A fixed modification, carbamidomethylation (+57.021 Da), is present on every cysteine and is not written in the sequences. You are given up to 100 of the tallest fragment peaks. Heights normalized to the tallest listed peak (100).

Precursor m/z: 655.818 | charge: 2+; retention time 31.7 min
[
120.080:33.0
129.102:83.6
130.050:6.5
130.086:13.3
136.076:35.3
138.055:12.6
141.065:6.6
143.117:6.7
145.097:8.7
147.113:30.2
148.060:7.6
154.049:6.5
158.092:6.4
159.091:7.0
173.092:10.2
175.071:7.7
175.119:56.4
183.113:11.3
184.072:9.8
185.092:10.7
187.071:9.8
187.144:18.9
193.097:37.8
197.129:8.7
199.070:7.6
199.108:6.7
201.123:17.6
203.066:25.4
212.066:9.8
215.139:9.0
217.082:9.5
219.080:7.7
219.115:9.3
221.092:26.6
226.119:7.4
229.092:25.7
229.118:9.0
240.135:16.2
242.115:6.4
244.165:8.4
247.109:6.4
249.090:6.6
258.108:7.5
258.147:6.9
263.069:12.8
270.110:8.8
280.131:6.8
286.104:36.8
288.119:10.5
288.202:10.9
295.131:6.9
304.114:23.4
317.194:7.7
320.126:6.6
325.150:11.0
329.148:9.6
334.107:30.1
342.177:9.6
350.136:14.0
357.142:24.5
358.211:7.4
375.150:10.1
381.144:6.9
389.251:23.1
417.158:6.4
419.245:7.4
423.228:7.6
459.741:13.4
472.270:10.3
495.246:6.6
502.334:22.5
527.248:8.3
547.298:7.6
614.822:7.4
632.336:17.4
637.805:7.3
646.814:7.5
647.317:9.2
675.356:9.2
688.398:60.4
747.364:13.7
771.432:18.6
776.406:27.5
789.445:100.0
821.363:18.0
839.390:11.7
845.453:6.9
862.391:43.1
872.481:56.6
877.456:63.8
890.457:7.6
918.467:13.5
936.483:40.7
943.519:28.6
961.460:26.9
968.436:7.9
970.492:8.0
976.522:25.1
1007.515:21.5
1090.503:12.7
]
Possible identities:
- SDTAM(+15.99)TGEITLR (0.99)
Modifications: oxidation on M5 | Formula: C52H91N15O22S | Bonds covered: 9 of 11 | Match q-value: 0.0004
Peak annotations: 175.119 is y1+ | 288.202 is y2+ | 389.251 is y3+ | 502.334 is y4+ | 688.398 is y6+ | 789.445 is y7+ | 936.483 is y8+ | 1007.515 is y9+ | 203.066 is b2+ | 304.114 is b3+ | 375.150 is b4+ | 158.092 is y1-NH3+ | 771.432 is y7-H2O+ | 872.481 is y8-CH4SO+ | 918.467 is y8-H2O+ | 459.741 is y8-H2O++ | 943.519 is y9-CH4SO+ | 286.104 is b3-H2O+ | 357.142 is b4-H2O+ | 175.071 is a2+ | 646.814 is parent-H2O++ | 270.110 is internal DTA-H2O | 288.119 is internal DTA | 320.126 is internal TAM(+15.99) | 647.317 is parent-H2O++ iso1

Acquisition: Proteolysis: trypsin. Run on Orbitrap Fusion Lumos.